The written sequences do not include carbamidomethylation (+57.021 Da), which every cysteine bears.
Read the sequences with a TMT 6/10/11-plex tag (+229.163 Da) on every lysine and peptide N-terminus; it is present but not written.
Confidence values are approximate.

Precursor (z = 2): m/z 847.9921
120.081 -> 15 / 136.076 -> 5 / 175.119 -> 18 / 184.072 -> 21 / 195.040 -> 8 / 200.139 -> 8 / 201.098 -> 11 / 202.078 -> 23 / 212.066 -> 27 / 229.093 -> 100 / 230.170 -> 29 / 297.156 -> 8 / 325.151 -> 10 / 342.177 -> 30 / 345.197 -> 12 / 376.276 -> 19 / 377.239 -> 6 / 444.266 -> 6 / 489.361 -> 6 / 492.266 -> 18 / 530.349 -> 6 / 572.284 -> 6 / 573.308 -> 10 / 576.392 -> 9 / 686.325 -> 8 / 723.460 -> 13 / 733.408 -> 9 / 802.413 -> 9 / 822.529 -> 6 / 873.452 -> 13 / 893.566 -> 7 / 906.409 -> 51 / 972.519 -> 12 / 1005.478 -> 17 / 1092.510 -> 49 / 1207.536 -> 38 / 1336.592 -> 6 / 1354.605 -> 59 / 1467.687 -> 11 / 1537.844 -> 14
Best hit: DVETQAVFSLK
Probability: 0.99
Calculated mass: 1693.9656 Da
Explained intensity: 22%
Precursor neutral mass: 1693.970 Da
Marked peaks: 120.081 immonium F; 230.170 tag ion; 345.197 b1+; 376.276 y1+; 444.266 b2+; 489.361 y2+; 573.308 b3+; 576.392 y3+; 723.460 y4+; 802.413 b5+; 822.529 y5+; 873.452 b6+; 893.566 y6+; 972.519 b7+

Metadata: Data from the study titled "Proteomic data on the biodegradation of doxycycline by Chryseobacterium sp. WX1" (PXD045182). Species of origin: Chryseobacterium sp. P567. Experimental condition: strain: WX1; material: cells; time: 24 h; medium: doxycycline degradation medium. Protein cleavage by trypsin. Fragmentation by HCD; spectra measured on Orbitrap Exploris 480.